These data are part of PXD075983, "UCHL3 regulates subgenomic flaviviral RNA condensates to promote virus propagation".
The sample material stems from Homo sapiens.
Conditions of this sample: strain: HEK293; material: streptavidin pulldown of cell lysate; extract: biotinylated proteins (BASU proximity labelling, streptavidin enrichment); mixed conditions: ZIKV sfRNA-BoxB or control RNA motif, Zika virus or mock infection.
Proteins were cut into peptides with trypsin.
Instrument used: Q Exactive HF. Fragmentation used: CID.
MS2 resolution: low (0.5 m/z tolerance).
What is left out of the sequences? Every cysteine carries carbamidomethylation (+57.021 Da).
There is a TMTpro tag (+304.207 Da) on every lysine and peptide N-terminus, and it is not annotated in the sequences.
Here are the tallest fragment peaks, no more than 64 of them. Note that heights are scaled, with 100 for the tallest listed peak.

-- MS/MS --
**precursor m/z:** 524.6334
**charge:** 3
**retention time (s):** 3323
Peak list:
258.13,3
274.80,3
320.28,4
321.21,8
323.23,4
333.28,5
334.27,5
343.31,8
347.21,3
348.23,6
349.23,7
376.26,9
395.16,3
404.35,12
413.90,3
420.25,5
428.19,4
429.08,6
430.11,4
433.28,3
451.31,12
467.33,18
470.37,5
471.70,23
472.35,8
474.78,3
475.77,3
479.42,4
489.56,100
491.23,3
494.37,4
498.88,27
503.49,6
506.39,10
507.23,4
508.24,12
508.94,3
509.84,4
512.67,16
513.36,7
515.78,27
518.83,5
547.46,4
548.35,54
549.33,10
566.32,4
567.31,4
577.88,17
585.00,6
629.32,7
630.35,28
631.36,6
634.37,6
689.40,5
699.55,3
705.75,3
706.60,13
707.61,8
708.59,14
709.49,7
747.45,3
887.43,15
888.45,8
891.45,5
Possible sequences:
- VPEPCHPK, probability 99%
PTMs: only the fixed ones
Chemical formula: C58[13C]14H116N14[15N]4O18S
Calculated monoisotopic mass: 1570.8787 Da
Precursor mass error: -0.2 ppm
Bonds covered: 5 of 7
Marked peaks:
- a1, 376.26
- b1, 404.35
- y1-H2O, 433.28
- y1, 451.31
- y5²⁺, 471.70
- b6²⁺, 512.67
- y2, 548.35
- y2 isotope, 549.33
- b3, 630.35
- b3 isotope, 631.36
- b5, 887.43
- b5 isotope, 888.45